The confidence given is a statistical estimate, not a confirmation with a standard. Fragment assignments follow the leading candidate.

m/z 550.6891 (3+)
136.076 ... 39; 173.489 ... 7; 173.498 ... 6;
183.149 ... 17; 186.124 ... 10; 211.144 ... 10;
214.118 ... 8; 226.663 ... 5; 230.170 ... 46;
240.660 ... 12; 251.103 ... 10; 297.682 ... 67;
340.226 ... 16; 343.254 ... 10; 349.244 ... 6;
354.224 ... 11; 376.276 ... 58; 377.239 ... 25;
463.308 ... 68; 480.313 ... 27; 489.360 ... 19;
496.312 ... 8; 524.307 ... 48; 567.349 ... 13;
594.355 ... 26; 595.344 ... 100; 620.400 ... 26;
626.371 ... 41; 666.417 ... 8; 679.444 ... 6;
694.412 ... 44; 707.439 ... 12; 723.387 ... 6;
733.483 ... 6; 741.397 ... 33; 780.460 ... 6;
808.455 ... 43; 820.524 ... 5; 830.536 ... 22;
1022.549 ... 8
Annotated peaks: y1 376.276, y2 489.360, y3 620.400, y4 733.483, y5 830.536, b1 343.254, b2 480.313, b2(2+) 240.660, b3 594.355, b3(2+) 297.682, b4 707.439, b4(2+) 354.224, b5 820.524, a4 679.444, intact tag 230.170
Proposed sequence: (tmt)-IHNLIPIMLK(tmt)
P(correct): 99%
Modified residues: a TMT 6/10/11-plex tag on the N-terminus and a TMT 6/10/11-plex tag on K10 | Elemental formula: C72[13C]8H138N16[15N]2O16S | Theoretical neutral mass: 1649.0468 Da | Backbone bonds with an ion: 9 of 9 | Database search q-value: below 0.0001 | Observed mass: 1649.045 Da | Order not shown by the fragments: none
Likely interfering peptide: (tmt)-FFAVNVDYSK(tmt) (3+, m/z 549.98): y2 463.308, b2 524.307, b3 595.344, y3 626.371, b4 694.412, y4 741.397, b5 808.455, b7 1022.549

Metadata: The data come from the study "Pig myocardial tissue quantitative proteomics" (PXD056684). The sample is from Sus scrofa domesticus. For digestion, trypsin was used. Precursors were fragmented using HCD; instrument: Orbitrap Fusion.